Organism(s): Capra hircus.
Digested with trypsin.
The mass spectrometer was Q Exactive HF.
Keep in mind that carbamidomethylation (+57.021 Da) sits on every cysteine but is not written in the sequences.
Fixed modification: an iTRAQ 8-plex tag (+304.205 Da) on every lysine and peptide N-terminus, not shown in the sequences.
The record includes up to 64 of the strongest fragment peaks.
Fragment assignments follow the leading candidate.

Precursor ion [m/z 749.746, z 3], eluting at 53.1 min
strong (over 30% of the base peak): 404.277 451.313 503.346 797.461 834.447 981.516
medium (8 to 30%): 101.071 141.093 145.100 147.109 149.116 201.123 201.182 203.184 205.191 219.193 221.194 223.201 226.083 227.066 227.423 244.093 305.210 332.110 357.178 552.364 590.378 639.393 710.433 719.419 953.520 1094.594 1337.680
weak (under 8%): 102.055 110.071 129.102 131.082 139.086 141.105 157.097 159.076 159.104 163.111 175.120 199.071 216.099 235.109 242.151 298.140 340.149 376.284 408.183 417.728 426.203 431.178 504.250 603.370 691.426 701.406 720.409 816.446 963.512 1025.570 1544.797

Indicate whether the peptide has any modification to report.
None to report.

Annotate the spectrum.
y1+ 451.313; y2+ 552.364; y3+ 639.393; y4+ 710.433; y5+ 797.461; y7+ 1025.570; b1+ 404.277; b2+ 503.346; b3+ 590.378; b4+ 719.419; b5+ 834.447; b6+ 981.516; b7+ 1094.594; b9+ 1337.680; b4-H2O+ 701.406; a1+ 376.284; a4+ 691.426; a6+ 953.520; SA-CO internal 131.082; SA internal 159.076; IS internal 201.123; QD internal 244.093; immonium Q 101.071; immonium E 102.055; cleaved tag 305.210

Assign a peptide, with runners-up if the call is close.
VVSEDFLQDISASTK
ID confidence: 99%

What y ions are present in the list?
y1, y2, y3, y4, y5 and y7.

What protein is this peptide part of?
Poly [ADP-ribose] polymerase (PARP1, A0A452F3P4), residues 455 to 469 (other genes whose proteins hold it: 5).